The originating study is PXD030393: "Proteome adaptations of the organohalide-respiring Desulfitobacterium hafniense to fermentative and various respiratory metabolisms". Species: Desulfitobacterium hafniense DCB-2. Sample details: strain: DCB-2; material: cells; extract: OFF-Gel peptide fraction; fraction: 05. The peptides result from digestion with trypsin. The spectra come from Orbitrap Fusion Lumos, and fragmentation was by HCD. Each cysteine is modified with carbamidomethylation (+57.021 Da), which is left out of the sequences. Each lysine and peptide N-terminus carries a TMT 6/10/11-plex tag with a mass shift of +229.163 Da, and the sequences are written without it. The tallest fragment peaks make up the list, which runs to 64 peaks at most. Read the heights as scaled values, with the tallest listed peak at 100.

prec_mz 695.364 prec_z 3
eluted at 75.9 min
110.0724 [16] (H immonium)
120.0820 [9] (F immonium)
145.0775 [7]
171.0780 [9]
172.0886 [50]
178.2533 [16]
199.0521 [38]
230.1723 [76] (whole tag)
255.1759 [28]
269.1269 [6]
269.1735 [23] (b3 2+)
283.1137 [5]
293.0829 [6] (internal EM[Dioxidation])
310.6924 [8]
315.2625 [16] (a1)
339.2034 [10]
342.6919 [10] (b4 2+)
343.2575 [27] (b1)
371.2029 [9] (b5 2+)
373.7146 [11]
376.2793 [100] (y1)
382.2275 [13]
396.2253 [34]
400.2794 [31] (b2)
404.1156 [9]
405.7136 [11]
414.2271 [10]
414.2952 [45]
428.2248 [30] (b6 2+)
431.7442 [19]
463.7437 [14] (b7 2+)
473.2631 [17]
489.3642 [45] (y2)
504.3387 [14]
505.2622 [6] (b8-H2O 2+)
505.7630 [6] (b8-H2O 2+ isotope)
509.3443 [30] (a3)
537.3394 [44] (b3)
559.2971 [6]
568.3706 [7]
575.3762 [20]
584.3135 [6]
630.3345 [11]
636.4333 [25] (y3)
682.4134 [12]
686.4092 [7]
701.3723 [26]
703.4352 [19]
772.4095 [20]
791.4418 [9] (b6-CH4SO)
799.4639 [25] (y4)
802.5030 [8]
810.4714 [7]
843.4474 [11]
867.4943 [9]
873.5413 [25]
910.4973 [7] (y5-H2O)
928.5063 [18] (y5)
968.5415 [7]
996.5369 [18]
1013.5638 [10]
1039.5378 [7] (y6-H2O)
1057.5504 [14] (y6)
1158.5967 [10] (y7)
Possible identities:
1. IGHM[Oxidation]GNATEEM[Dioxidation]FIK, very likely
Mods: oxidation on M4 and dioxidation on M11 | Theoretical neutral mass: 2083.0484 Da | Intensity explained: 51% | Bonds covered: 13 of 13 | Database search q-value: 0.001 | From protein: Alanine--glyoxylate transaminase (Dhaf_4850, B8G0A9) | Residues: 342-355 | Measured neutral mass: 2083.070 Da